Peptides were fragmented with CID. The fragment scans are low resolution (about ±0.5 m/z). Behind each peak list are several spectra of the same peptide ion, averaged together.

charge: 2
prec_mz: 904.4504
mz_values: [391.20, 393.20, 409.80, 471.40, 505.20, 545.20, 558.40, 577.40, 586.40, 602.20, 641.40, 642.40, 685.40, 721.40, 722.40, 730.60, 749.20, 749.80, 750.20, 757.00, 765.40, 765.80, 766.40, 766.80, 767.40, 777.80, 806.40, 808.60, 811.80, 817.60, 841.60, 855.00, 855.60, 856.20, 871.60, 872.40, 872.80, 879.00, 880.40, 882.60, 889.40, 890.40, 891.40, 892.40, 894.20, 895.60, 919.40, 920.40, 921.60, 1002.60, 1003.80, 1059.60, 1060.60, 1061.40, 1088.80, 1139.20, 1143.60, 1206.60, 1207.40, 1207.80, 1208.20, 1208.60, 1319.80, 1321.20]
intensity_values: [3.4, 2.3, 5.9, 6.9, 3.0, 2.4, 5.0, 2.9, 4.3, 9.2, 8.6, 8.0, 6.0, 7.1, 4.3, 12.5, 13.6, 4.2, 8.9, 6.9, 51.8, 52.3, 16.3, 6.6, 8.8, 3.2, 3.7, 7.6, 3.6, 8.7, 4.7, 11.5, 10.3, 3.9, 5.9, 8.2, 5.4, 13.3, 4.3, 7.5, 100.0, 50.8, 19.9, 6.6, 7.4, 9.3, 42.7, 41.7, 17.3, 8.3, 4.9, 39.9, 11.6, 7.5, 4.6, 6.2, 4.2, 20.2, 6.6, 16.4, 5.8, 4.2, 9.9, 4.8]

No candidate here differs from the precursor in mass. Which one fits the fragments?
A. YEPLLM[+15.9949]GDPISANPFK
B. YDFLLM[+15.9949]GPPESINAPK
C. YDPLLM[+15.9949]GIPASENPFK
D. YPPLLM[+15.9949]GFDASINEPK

Result: C, YDPLLM[+15.9949]GIPASENPFK. b and y ions matched in the spectrum: 2 for A, 4 for B, 13 for C and 3 for D.

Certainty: 99%
Marked peaks: y3 = 391.20, y4 = 505.20, b5 = 602.20, b6 = 749.20, y14^2 = 765.80, b7 = 806.40, y8-NH3 = 872.40, y8 = 889.40, y8 M+1 = 890.40, parent-H2O^2 = 895.60, b8 = 919.40, y9 = 1002.60, y10 = 1059.60, y10 M+1 = 1060.60, y11 = 1206.60, y11 M+1 = 1207.40, y12 = 1319.80